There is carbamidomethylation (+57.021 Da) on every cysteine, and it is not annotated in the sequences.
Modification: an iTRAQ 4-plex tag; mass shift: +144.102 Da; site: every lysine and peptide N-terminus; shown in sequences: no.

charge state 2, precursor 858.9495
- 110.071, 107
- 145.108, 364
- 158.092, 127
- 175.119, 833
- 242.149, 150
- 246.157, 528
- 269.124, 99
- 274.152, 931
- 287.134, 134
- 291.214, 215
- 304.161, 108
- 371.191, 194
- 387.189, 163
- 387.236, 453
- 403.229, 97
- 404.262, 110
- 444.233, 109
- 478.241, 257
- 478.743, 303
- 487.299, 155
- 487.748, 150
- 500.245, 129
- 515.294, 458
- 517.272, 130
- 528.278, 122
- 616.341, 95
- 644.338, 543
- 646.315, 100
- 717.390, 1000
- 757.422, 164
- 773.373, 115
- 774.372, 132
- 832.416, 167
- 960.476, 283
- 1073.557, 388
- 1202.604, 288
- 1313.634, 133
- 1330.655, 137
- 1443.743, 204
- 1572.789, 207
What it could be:
- ELQELQDSLNVER (confident)
Theoretical neutral mass: 1715.8812 Da; Error: +1.9 ppm; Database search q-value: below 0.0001; Protein's organism: Mus musculus; Order taken from the database: S8-L9
Matched peaks: {"y1": 175.119, "y2": 304.161, "y3": 403.229, "y4": 517.272, "y6": 717.390, "y7": 832.416, "y8": 960.476, "y9": 1073.557, "y10": 1202.604, "y11": 1330.655, "y12": 1443.743, "b1": 274.152, "b2": 387.236, "b3": 515.294, "b4": 644.338, "b5": 757.422, "y1-NH3": 158.092, "y2-NH3": 287.134, "y4-NH3": 500.245, "y9-H2O(2+)": 528.278, "y11-NH3": 1313.634, "a1": 246.157, "a3": 487.299, "a4": 616.341, "LQ internal": 242.149, "LQE internal": 371.191, "cleaved tag": 145.108}

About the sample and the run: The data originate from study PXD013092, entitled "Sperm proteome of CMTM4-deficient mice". Sample species: Mus musculus. Sample conditions: material: sperm; itraq mix: Cmtm4 knockout and wild type. For digestion, trypsin was used. Measurements were performed with Q Exactive as the instrument.